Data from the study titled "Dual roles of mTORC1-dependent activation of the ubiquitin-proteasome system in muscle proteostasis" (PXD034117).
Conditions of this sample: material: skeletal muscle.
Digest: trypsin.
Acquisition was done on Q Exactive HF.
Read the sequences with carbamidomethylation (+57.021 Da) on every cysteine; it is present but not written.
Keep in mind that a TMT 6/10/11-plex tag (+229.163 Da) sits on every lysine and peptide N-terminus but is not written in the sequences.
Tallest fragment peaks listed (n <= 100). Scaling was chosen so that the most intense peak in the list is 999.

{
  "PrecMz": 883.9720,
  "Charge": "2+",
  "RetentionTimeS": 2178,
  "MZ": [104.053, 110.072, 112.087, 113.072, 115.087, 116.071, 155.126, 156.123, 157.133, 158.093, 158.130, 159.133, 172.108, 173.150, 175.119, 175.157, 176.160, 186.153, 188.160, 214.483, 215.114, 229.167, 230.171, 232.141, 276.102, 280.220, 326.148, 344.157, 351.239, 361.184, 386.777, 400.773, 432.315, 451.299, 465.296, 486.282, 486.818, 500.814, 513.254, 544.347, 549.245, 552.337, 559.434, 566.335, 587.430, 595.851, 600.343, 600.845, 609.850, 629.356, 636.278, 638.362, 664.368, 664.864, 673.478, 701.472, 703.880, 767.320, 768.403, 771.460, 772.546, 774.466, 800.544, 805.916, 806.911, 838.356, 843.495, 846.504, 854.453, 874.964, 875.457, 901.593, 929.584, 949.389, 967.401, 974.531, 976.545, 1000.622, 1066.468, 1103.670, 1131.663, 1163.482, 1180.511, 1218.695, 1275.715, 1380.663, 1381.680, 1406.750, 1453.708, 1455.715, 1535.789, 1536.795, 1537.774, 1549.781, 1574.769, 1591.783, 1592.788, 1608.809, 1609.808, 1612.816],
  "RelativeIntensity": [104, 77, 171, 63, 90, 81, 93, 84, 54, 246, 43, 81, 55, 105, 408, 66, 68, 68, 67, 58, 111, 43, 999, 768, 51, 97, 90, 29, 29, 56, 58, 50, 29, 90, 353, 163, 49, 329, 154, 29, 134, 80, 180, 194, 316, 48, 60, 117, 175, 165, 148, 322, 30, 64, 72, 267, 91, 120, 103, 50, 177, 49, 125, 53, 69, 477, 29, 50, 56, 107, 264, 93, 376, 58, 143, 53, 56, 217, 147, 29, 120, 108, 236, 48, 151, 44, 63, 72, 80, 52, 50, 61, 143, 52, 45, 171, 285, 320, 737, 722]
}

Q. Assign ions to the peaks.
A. 175.119 is y1 +R, 232.141 is y2 +G, 361.184 is y3 +E, 549.245 is y5 +GM, 636.278 is y6 +S, 767.320 is y7 +M, 838.356 is y8 +A, 967.401 is y9 +E, 1066.468 is y10 +V, 1180.511 is y11 +N, 587.430 is b1 +K, 701.472 is b2 +N, 800.544 is b3 +V, 929.584 is b4 +E, 1000.622 is b5 +A, 1131.663 is b6 +M, 566.335 is b6^2, 1218.695 is b7 +S, 609.850 is b7^2, 1275.715 is b8 +G, 638.362 is b8^2, 1406.750 is b9 +M, 703.880 is b9^2, 1535.789 is b10 +E, 768.403 is b10^2, 158.093 is y1-NH3, 215.114 is y2-NH3, 344.157 is y3-NH3, 949.389 is y9-H2O, 1163.482 is y11-NH3, 600.845 is b7-H2O^2, 629.356 is b8-H2O^2, 559.434 is a1, 673.478 is a2, 772.546 is a3, 901.593 is a4, 1103.670 is a6, 874.964 is prec-H2O^2, 875.457 is prec-NH3^2, 276.102 is int MSG, 104.053 is immonium M, 112.087 is immonium R-NH3, 230.171 is whole tag, 1536.795 is b10 13C

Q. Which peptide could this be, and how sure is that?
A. KNVEAMSGMEGR
Match confidence: 99%
Next best: none

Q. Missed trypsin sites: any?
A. Missed cleavage count: 1; located after K1.

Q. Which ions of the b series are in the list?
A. b1, b2, b3, b4, b5, b6, b7, b8, b9 and b10.

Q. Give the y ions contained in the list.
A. y1, y2, y3, y5, y6, y7, y8, y9, y10 and y11.

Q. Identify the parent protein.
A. Troponin I, slow skeletal muscle (Tnni1, Q9WUZ5), residues 163 to 174.